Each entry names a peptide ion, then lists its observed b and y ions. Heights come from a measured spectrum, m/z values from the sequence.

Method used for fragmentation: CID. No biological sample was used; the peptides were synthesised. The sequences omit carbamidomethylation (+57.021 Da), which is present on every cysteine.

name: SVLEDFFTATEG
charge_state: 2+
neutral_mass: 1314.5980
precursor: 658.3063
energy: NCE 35
data:
- [187.108, 600, "b2"]
- [300.192, 600, "b3"]
- [306.130, 3101, "y3"]
- [377.167, 3799, "y4"]
- [429.234, 2400, "b4"]
- [478.214, 8398, "y5"]
- [544.261, 6099, "b5"]
- [625.283, 10000, "y6"]
- [691.330, 7500, "b6"]
- [772.351, 1300, "y7"]
- [838.398, 7300, "b7"]
- [887.378, 3000, "y8"]
- [939.446, 2300, "b8"]
- [1010.483, 4199, "b9"]
- [1016.421, 900, "y9"]
- [1111.531, 3401, "b10"]
- [1129.505, 600, "y10"]

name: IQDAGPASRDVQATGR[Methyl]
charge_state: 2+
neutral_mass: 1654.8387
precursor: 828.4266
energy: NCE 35
data:
- [357.177, 100, "b3"]
- [418.241, 100, "y4"]
- [546.299, 100, "y5"]
- [586.313, 100, "y11²⁺"]
- [614.823, 400, "y12²⁺"]
- [619.810, 100, "b12²⁺"]
- [645.368, 1400, "y6"]
- [650.342, 10000, "y13²⁺"]
- [655.328, 300, "b13²⁺"]
- [707.855, 500, "y14²⁺"]
- [760.395, 400, "y7"]
- [896.458, 100, "b9"]
- [1011.485, 1300, "b10"]
- [1110.554, 200, "b11"]
- [1238.612, 200, "b12"]
- [1309.650, 200, "b13"]
- [1467.719, 300, "b15"]

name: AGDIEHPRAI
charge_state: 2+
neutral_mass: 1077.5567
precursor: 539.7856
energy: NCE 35
data:
- [244.093, 1600, "b3"]
- [297.180, 700, "y5²⁺"]
- [357.177, 400, "b4"]
- [359.240, 500, "y3"]
- [361.701, 400, "y6²⁺"]
- [418.243, 2400, "y7²⁺"]
- [438.720, 1300, "b8²⁺"]
- [456.293, 10000, "y4"]
- [474.238, 900, "b9²⁺"]
- [475.756, 1700, "y8²⁺"]
- [486.219, 1000, "b5"]
- [504.267, 800, "y9²⁺"]
- [593.352, 5801, "y5"]
- [623.278, 5098, "b6"]
- [720.331, 200, "b7"]
- [722.394, 3501, "y6"]
- [835.478, 300, "y7"]

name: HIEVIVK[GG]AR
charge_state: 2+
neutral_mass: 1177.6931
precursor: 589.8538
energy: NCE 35
data:
- [175.119, 200, "y1"]
- [246.156, 500, "y2"]
- [251.150, 3401, "b2"]
- [380.193, 700, "b3"]
- [464.782, 200, "y7²⁺"]
- [479.261, 1700, "b4"]
- [488.294, 1300, "y3"]
- [502.798, 200, "b8²⁺"]
- [521.324, 400, "y8²⁺"]
- [691.414, 600, "b6"]
- [700.446, 2400, "y5"]
- [799.515, 2400, "y6"]
- [928.557, 10000, "y7"]
- [933.552, 500, "b7"]
- [1004.589, 200, "b8"]
- [1041.641, 1600, "y8"]

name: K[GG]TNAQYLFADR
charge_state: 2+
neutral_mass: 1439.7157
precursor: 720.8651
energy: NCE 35
data:
- [290.146, 700, "y2"]
- [311.171, 100, "y5²⁺"]
- [329.169, 300, "b5²⁺"]
- [344.193, 1899, "b2"]
- [361.183, 4399, "y3"]
- [410.701, 200, "b6²⁺"]
- [456.732, 300, "y7²⁺"]
- [458.236, 1200, "b3"]
- [467.243, 900, "b7²⁺"]
- [492.251, 100, "y8²⁺"]
- [508.251, 10000, "y4"]
- [529.273, 1700, "b4"]
- [540.777, 200, "b8²⁺"]
- [599.796, 400, "y10²⁺"]
- [621.336, 6401, "y5"]
- [633.809, 100, "b10²⁺"]
- [657.331, 2600, "b5"]
- [784.399, 6802, "y6"]
- [820.395, 2700, "b6"]
- [912.457, 4800, "y7"]
- [933.479, 4099, "b7"]
- [983.495, 3799, "y8"]
- [1080.547, 3999, "b8"]
- [1097.537, 9600, "y9"]
- [1151.584, 800, "b9"]
- [1198.585, 1500, "y10"]
- [1266.611, 1400, "b10"]

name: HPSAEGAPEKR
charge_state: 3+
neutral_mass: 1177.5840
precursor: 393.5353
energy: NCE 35
data:
- [152.111, 482, "y2²⁺"]
- [161.579, 361, "b3²⁺"]
- [175.119, 241, "y1"]
- [235.119, 1566, "b2"]
- [261.619, 361, "b5²⁺"]
- [265.158, 4938, "y4²⁺"]
- [290.130, 241, "b6²⁺"]
- [303.214, 723, "y2"]
- [322.151, 241, "b3"]
- [325.648, 120, "b7²⁺"]
- [329.188, 2891, "y6²⁺"]
- [374.175, 361, "b8²⁺"]
- [393.188, 241, "b4"]
- [393.709, 723, "y7²⁺"]
- [429.227, 241, "y8²⁺"]
- [432.257, 241, "y3"]
- [438.696, 241, "b9²⁺"]
- [472.743, 843, "y9²⁺"]
- [521.270, 10000, "y10²⁺"]
- [522.231, 1204, "b5"]
- [529.309, 2169, "y4"]
- [579.252, 1085, "b6"]
- [600.346, 241, "y5"]
- [650.289, 602, "b7"]
- [657.368, 361, "y6"]
- [786.410, 120, "y7"]
- [876.385, 602, "b9"]